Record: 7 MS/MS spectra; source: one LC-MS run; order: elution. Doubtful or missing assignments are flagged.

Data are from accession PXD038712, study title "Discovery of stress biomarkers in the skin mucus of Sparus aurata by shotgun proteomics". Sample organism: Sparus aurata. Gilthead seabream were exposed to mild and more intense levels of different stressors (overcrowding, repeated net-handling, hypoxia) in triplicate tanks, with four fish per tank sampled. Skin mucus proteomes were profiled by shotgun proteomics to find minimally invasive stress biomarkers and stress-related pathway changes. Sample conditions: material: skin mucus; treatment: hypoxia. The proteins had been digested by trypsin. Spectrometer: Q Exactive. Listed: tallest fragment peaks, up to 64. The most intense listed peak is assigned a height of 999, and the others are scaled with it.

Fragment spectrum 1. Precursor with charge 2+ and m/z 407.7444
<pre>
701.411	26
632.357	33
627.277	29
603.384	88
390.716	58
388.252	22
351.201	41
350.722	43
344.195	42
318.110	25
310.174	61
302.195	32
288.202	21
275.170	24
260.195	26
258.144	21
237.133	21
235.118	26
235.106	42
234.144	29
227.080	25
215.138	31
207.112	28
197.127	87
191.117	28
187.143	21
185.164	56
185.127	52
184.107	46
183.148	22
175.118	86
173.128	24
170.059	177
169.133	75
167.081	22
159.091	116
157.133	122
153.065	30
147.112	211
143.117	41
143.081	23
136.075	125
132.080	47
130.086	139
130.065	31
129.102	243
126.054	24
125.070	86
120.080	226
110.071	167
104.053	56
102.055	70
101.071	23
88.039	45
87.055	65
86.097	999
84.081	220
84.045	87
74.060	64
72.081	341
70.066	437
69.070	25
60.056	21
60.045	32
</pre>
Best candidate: LPVMLNK (confidence 50%) or other (confidence 50%)
What each peak is:
immonium P	70.066
immonium V	72.081
immonium K-NH3	84.081
immonium L/I	86.097
immonium N	87.055
immonium M	104.053
y1-H2O	129.102
y1-NH3	130.086
y1	147.112
PV-CO internal	169.133
a2	183.148
PV internal	197.127
y6++	351.201
y6	701.411

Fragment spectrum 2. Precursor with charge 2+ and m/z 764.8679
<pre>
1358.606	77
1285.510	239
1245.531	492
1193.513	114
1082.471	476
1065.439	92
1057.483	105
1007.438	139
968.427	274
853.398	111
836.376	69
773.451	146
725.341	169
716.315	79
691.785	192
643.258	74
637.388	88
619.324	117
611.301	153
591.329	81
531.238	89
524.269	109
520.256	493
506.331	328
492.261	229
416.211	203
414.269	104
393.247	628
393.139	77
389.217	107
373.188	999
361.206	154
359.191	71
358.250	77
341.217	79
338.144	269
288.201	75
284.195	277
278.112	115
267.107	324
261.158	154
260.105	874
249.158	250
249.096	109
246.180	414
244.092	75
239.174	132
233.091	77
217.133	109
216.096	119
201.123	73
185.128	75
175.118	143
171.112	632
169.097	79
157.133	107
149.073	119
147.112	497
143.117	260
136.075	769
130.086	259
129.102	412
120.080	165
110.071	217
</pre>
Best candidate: VAIYNDQNSYDVK (confidence 99%)
What each peak is:
y1-H2O	129.102
y1-NH3	130.086
immonium Y	136.075
a2	143.117
y1	147.112
b2	171.112
y2	246.180
b3	284.195
y3	361.206
YND internal	393.139
y4	524.269
y5	611.301
y6	725.341
y7-NH3	836.376
y7	853.398
y8	968.427
y9-NH3	1065.439
y9	1082.471
y10	1245.531
y11	1358.606

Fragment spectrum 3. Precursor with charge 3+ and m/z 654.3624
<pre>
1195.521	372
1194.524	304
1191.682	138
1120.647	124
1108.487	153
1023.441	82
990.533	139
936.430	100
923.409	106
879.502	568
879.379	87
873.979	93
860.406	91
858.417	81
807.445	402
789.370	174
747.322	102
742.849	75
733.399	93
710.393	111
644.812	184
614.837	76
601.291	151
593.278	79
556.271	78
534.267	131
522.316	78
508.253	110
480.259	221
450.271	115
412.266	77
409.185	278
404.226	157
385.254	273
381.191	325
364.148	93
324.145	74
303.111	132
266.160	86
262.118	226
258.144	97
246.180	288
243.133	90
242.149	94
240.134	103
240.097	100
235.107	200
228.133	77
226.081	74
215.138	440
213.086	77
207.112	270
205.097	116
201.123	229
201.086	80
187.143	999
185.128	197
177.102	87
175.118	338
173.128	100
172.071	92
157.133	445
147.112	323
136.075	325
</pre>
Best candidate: TLAEQNLALQPQLEHKK (confidence 90%)
What each peak is:
y1	147.112
a2	187.143
b2	215.138
y3	412.266
QLEH internal	508.253
PQLEHK internal	733.399
y15++	873.979
y7	879.502
y8-NH3	990.533
y9	1120.647
y10	1191.682
Probably co-isolated: AYELC(+57.02)KEEMPSTHPIR, charge 3, m/z 654.31; its peaks: y1 175.118, b2 235.107, b3 364.148, y3 385.254, y4 522.316, y6 710.393, y7 807.445, b8 1023.441

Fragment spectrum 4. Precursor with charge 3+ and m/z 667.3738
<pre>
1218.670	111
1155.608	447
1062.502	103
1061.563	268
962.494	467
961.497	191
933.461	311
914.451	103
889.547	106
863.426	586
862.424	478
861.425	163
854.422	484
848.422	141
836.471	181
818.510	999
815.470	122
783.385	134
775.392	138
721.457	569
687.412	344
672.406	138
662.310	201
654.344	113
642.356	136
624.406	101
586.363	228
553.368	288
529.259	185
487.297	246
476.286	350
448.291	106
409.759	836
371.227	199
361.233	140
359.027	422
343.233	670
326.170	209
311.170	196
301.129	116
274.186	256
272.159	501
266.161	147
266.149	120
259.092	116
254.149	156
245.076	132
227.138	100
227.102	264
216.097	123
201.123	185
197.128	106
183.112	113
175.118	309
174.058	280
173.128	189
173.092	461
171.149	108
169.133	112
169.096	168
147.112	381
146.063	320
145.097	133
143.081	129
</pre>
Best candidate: ISQPEVKEEAAPPAPIPVK (confidence 99%)
What each peak is:
y1	147.112
a2	173.128
b2-H2O	183.112
b2	201.123
APP internal	266.149
b3-H2O	311.170
PEV internal	326.170
y3	343.233
y7++	361.233
y8++	409.759
PPAPI internal	476.286
y5	553.368
y6	624.406
b6	654.344
y7	721.457
y8	818.510
y16++	836.471
y9	889.547
y12	1218.670
Probably co-isolated: TAVVVGTVTDDVR, charge 2, m/z 666.36; its peaks: b2 173.092, y1 175.118, b3 272.159, y2 274.186, b4 371.227, y8 862.424, y9 961.497

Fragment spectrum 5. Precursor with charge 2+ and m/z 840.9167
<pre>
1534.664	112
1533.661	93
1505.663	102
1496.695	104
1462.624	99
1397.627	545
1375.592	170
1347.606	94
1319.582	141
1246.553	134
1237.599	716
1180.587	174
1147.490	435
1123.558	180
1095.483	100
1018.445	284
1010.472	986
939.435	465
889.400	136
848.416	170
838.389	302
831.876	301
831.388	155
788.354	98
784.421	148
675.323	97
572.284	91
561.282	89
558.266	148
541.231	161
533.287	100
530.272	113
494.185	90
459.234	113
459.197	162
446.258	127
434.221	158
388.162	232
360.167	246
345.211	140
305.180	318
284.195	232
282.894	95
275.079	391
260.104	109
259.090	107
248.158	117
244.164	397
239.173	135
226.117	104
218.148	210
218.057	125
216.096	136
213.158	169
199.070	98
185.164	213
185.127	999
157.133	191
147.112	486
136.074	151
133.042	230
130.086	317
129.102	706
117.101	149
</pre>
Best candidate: IAVC(+57.02)GGIATYNDTTPK (confidence 99%)
What each peak is:
y1-H2O	129.102
y1-NH3	130.086
immonium C(cam)	133.042
immonium Y	136.074
y1	147.112
a2	157.133
b2	185.127
C(+57.02)G internal	218.057
y2	244.164
VC(+57.02) internal	260.104
C(+57.02)GG internal	275.079
b3	284.195
y3	345.211
AVC(+57.02)G internal	388.162
y4	446.258
TYND internal	494.185
a6	530.272
b6	558.266
y5	561.282
y6	675.323
y7	838.389
y8	939.435
y9	1010.472
y10	1123.558
y11	1180.587
y12	1237.599
b13-NH3	1319.582
y13	1397.627
y14	1496.695

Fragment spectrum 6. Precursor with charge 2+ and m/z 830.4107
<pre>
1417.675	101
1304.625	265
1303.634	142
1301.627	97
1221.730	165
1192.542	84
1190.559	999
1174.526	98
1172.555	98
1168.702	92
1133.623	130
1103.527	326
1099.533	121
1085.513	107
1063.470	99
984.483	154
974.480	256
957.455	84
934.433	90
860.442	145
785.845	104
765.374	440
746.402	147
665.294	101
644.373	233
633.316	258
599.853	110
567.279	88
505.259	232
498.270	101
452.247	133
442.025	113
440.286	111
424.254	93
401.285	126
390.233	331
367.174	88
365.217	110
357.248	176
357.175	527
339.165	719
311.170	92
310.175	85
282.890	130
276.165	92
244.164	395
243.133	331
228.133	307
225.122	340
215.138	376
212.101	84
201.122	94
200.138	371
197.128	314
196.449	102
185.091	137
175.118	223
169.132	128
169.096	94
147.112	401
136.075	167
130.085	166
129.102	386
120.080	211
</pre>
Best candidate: ELDLSNNQLQDSGVK (confidence 90%)
What each peak is:
y1-H2O	129.102
y1-NH3	130.085
y1	147.112
a2	215.138
b2-H2O	225.122
b2	243.133
LQD internal	357.175
y4	390.233
y5	505.259
y6	633.316
y7	746.402
y10-NH3	1085.513
y11-NH3	1172.555
y13	1417.675

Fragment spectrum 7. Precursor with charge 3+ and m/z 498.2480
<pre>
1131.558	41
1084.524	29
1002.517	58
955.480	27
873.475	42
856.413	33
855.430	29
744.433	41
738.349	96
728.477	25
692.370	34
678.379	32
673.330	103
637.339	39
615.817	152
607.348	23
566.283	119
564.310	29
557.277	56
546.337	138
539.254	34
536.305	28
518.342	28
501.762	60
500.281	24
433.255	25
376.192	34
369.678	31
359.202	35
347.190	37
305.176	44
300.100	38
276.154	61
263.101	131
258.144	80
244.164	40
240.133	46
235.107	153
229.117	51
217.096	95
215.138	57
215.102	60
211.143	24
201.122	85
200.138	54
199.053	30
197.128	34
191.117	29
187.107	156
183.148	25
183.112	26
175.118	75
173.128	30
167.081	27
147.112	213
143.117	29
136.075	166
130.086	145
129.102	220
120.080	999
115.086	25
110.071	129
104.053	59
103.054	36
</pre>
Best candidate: FDVEEEGRALAEK (confidence 99%)
What each peak is:
immonium F	120.080
y1-H2O	129.102
y1-NH3	130.086
y1	147.112
DV-CO internal	187.107
VE-CO internal	201.122
DV internal	215.102
VE internal	229.117
a2	235.107
y2-H2O	258.144
b2	263.101
y2	276.154
y3	347.190
y9++	501.762
y10-H2O++	557.277
y10++	566.283
y11++	615.817
y12++	673.330
y7	744.433
y8	873.475
y9	1002.517
y10	1131.558